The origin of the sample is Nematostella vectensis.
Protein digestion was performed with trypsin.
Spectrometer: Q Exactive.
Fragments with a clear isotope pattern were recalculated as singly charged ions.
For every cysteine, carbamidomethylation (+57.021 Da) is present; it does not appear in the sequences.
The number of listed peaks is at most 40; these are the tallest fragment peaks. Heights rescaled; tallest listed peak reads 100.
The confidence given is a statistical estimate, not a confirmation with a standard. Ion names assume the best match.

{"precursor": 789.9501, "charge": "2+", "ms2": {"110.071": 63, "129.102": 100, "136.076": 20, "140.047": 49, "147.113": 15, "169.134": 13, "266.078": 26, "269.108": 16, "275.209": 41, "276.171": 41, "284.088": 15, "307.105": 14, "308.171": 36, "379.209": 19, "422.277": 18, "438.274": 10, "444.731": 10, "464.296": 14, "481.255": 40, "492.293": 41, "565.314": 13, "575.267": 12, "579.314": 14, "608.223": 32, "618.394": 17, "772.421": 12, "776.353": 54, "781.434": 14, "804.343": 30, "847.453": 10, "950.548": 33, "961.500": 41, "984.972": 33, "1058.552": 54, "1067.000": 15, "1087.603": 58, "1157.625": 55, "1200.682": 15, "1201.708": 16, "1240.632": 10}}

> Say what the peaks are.
y1-H2O (129.102), Imm-H (110.071), y9 (1087.603), b11 (1157.625), b10 (1058.552), b5 (492.293), y2 (275.209), b9 (961.500), FK internal (276.171), b9(2+) (481.255), b3 (308.171), y8 (950.548), b4 (379.209), y3 (422.277), y5 (618.394), y10 (1200.682), y1 (147.113), prec-NH3(2+) (781.434), a5 (464.296), b11(2+) (579.314), b8 (847.453)

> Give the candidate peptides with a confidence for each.
* IGHALHAFNPVFKK	0.99

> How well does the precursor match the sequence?
The calculated m/z comes out at 789.9488, for an error of +1.6 ppm.

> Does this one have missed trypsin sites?
1: after K13.

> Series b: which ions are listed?
b3, b4, b5, b8, b9, b10 and b11.

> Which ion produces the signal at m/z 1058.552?
That's b10 at m/z 1058.552, in other words the first 10 residues (IGHALHAFNP), charge 1+.